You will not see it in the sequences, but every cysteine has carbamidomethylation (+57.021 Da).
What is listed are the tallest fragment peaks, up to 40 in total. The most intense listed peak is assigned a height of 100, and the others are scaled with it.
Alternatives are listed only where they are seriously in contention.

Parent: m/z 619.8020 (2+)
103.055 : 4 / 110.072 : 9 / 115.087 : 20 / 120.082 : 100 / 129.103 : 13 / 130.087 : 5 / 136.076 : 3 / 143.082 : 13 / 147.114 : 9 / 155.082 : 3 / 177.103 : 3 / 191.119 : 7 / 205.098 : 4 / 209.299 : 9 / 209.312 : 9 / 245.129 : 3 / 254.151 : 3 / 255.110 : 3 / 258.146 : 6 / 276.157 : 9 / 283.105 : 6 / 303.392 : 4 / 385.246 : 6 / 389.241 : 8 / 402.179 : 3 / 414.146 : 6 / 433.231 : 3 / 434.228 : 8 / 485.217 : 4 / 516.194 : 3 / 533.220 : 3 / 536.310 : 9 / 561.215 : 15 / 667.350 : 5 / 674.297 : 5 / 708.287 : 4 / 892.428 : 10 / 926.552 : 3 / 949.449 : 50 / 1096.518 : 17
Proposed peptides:
  AAFGN[-17.0265]GAMFIEK	70%
Fragment matches: {"147.11": "y1", "276.16": "y2", "389.24": "y3", "536.31": "y4", "667.35": "y5", "892.43": "y8", "949.45": "y9", "1096.52": "y10", "143.08": "b2", "129.10": "y1-H2O", "130.09": "y1-NH3", "258.15": "y2-H2O", "115.09": "a2", "177.10": "internal FG-CO", "205.10": "internal FG", "283.11": "internal GN[-17.0265]GA", "120.08": "immonium F"}

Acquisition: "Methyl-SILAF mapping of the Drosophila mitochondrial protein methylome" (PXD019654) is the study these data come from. The sample material stems from Drosophila melanogaster. The sample was digested using trypsin. Fragmentation by HCD.